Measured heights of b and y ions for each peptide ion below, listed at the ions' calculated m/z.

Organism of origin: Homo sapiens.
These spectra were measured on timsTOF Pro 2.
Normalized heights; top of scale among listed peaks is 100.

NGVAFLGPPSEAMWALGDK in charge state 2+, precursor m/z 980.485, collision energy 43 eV
```text
271.140,38 b3
342.177,94 b4
432.245,61 y4
489.246,72 b5
602.330,54 b6
659.351,100 b7
891.439,54 y8
940.489,19 b10
1020.482,67 y9
1204.567,21 y11
1301.620,61 y12
1358.641,35 y13
1471.725,41 y14
```

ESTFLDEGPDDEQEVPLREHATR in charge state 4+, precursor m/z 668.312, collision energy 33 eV
```text
217.082,32 b2
318.130,44 b3
465.198,27 b4
490.275,52 y8++
539.809,100 y9++
578.282,34 b5
604.331,42 y10++
668.360,66 y11++
693.309,40 b6
790.395,94 y13++
847.908,35 y14++
879.373,42 b8
896.435,32 y15++
924.945,61 y16++
979.543,66 y8
1103.522,39 y19++
```

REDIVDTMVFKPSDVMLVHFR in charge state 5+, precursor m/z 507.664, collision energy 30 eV
```text
286.151,52 b2
322.187,95 y2
401.178,100 b3
459.246,73 y3
508.771,60 y8++
514.262,59 b4
552.287,37 y9++
558.315,37 y4
600.813,33 y10++
613.330,43 b5
671.399,73 y5
728.357,21 b6
802.439,39 y6
829.405,38 b7
901.508,24 y7
961.487,33 y16++
1016.535,35 y8
1200.619,39 y10
```

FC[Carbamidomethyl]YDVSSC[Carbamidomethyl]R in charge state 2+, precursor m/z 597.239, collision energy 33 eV
```text
308.106,88 b2
335.150,33 y2
422.182,38 y3
509.214,86 y4
586.197,22 b4
608.282,25 y5
723.309,30 y6
886.372,100 y7
1046.403,23 y8
```